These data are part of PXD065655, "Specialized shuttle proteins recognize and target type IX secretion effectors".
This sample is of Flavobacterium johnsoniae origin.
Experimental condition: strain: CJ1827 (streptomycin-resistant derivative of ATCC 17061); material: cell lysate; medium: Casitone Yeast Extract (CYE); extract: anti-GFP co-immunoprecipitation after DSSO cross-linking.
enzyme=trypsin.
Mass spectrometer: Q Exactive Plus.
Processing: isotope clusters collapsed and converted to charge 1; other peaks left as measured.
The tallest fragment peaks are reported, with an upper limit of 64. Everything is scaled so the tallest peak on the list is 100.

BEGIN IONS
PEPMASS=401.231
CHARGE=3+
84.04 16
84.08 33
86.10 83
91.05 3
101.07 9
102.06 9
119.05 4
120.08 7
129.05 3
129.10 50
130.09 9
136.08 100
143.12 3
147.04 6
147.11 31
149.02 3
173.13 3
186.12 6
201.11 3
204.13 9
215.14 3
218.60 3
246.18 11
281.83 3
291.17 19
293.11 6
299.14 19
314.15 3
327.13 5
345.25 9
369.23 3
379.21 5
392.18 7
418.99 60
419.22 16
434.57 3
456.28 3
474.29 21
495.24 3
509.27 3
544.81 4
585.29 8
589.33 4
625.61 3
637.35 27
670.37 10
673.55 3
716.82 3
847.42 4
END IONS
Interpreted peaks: y1 (147.11), y2 (204.13), y3 (291.17), y4 (419.22), y6 (589.33), y8 (847.42), y10^2 (544.81), b6 (670.37), y1-H2O (129.10), y1-NH3 (130.09), y2-H2O (186.12), y4-H2O^2 (201.11), imm(E-H2O) (84.04), imm(K-NH3) (84.08), imm(L/I) (86.10), imm(Q) (101.07), imm(E) (102.06)
Possible identities:
1) IKLEEGIQSGK: secure, 99%
Elemental formula: C52H92N14O18; Share of listed intensity explained: 47%; Bond coverage: 8 of 10; Protein: Chaperone protein DnaJ (dnaJ, A0A1M5JP39); Position in protein: 295-305; Species: Flavobacterium johnsoniae